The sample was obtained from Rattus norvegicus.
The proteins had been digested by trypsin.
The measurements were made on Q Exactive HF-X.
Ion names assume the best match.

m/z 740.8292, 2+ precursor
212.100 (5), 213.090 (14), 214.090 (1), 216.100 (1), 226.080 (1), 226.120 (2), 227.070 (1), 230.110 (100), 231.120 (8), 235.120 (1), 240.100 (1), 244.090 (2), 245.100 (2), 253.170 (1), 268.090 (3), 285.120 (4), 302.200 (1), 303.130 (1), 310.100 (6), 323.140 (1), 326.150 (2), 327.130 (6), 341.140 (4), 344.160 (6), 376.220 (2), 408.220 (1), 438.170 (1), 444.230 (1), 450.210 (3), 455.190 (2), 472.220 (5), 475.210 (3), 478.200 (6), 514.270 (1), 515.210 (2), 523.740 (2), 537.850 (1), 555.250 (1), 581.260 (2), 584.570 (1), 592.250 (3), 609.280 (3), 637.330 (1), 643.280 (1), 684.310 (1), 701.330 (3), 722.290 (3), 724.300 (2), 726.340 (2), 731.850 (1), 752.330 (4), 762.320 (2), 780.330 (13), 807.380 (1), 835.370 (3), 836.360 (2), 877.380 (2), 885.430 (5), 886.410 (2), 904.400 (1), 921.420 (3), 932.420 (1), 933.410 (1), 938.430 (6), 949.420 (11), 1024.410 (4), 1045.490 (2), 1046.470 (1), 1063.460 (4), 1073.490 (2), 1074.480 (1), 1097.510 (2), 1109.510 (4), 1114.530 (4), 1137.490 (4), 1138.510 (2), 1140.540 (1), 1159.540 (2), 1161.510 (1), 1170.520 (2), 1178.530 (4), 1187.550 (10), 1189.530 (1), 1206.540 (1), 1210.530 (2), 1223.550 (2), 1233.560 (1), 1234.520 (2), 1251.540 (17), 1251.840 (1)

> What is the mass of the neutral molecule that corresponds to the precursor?
Mass (neutral) 1479.644 Da, computed as (m/z − 1.00728) × 2.

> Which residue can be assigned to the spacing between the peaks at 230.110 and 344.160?
Gap 114.050: asparagine (N), residue mass 114.043.

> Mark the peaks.
213.090 y_2-17, 216.100 int TN, 226.120 int PQ, 230.110 y_2, 235.120 int HP, 285.120 b_3-18, 303.130 b_3, 327.130 y_3-17, 344.160 y_3, 455.190 int NPQD, 472.220 int PM[Oxidation]IN, 581.260 y_10-17^2, 637.330 y_6-64, 643.280 b_6, 684.310 y_6-17, 701.330 y_6, 722.290 int PQDHPM[Oxidation], 752.330 a_7, 762.320 b_7-18, 780.330 b_7, 877.380 b_8, 1024.410 b_9, 1063.460 y_9-18, 1109.510 a_10, 1114.530 y_10-64, 1137.490 b_10, 1161.510 y_10-17, 1178.530 y_10, 1187.550 b_11-64, 1223.550 a_11, 1234.520 b_11-17, 1251.540 b_11

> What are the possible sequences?
STNPQDHPM[Oxidation]INPN, probability 95%